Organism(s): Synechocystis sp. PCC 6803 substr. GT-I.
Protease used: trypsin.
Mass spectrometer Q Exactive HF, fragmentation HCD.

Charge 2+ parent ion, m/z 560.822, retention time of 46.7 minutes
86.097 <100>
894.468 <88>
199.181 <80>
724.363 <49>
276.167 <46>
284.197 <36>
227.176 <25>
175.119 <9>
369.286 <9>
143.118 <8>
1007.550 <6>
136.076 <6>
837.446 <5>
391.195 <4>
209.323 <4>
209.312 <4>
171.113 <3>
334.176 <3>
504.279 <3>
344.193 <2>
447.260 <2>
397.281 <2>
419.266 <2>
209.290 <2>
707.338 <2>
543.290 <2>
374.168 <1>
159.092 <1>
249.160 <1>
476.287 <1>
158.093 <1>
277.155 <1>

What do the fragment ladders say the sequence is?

The precursor at m/z 560.822 with charge 2+ has a neutral mass of 1119.629 Da.

The y-ion series, read from the C-terminus, with a start of 19.018 (water plus a proton):
y1 175.119: +156.101 = R
y2 276.167: +101.048 = T
y3 391.195: +115.028 = D
y4 504.279: +113.084 = L/I
y6 724.363: +220.084 = tentatively G + Y, order unknown
y7 837.446: +113.083 = L/I
y8 894.468: +57.022 = G
y9 1007.550: +113.082 = L/I
Delta (MH+ - last y): 113.09 = L/I

Here is the b series, read from the N-terminus and starting from a proton (1.007):
b2 227.176: +226.169 = possibly L/I + L/I
b3 284.197: +57.021 = G
b4 397.281: +113.084 = L/I

From these steps alone: LLGL[gap 220.084]LDTR. L stands for leucine or isoleucine, which have the same mass.

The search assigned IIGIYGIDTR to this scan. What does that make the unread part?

220.084: YG, 220.085 by calculation
Total: 1119.629 Da calculated, 1119.629 Da from the precursor.

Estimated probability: 99%
Peaks accounted for: imm. L/I = 86.097, imm. Y = 136.076, internal IG-CO = 143.118, y1-NH3 = 158.093, internal IG = 171.113, y1 = 175.119, a2 = 199.181, b2 = 227.176, internal IY-CO = 249.160, y2 = 276.167, internal IY = 277.155, b3 = 284.197, internal GIY = 334.176, a4 = 369.286, y3-NH3 = 374.168, y3 = 391.195, b4 = 397.281, internal IGIY = 447.260, y4 = 504.279, y5-H2O = 543.290, y6-NH3 = 707.338, y6 = 724.363, y7 = 837.446, y8 = 894.468, y9 = 1007.550